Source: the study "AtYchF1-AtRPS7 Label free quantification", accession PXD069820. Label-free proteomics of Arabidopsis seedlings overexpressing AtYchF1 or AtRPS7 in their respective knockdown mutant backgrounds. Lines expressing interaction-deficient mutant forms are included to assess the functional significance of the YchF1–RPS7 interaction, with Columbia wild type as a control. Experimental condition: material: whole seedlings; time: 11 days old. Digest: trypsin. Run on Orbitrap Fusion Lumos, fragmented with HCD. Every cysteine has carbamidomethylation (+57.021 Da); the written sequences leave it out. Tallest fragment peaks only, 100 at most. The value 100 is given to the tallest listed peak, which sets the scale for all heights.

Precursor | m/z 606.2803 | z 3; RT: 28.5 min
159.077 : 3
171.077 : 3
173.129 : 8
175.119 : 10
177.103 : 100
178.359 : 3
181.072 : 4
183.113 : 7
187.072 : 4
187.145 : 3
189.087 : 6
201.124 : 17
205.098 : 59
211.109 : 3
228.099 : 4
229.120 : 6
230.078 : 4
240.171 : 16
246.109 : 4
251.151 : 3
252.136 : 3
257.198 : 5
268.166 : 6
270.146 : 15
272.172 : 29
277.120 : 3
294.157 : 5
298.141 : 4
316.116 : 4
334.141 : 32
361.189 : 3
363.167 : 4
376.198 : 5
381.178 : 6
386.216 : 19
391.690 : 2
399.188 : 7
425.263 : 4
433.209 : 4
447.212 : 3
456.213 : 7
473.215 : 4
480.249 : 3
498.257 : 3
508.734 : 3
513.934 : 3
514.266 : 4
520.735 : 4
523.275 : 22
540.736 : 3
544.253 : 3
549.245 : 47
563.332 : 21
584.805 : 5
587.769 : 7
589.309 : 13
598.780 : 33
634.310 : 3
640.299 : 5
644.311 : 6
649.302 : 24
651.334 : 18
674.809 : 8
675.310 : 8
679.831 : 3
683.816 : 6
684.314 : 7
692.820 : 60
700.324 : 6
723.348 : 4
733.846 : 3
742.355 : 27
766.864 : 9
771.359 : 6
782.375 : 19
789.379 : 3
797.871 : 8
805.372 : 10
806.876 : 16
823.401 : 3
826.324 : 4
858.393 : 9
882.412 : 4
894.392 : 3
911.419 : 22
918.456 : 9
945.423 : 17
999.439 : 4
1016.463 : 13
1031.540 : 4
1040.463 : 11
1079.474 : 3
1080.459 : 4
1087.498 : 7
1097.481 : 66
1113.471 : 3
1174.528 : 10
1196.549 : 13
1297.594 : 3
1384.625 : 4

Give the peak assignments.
{"int GE-CO": 159.08, "int ST-H2O": 171.08, "int TV-CO": 173.13, "y1": 175.12, "a2": 177.10, "int TV-H2O": 183.11, "int GE": 187.07, "int ST": 189.09, "int TV": 201.12, "b2": 205.10, "int EV-H2O": 211.11, "int EV": 229.12, "y2": 272.17, "int FE": 277.12, "int GEE": 316.12, "b3": 334.14, "y3": 386.22, "y6^2": 391.69, "b4": 433.21, "y7-H2O^2": 447.21, "y7^2": 456.21, "y8^2": 520.74, "y4": 523.28, "y9-NH3^2": 540.74, "y9^2": 549.25, "y10^2": 598.78, "y5-NH3": 634.31, "y11-H2O^2": 640.30, "y11^2": 649.30, "y5": 651.33, "y12-H2O^2": 683.82, "y12-H2O^2 isotope": 684.31, "y12^2": 692.82, "y13-NH3^2": 733.85, "y13^2": 742.36, "y6": 782.38, "y14-H2O^2": 797.87, "y14^2": 806.88, "y7-NH3": 894.39, "y7": 911.42, "y8": 1040.46, "y9-H2O": 1079.47, "y9-NH3": 1080.46, "y9": 1097.48, "y10": 1196.55, "y11": 1297.59, "y12": 1384.63}

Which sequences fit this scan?
GFEVSTVGEEMQHNPR [secure, 99%]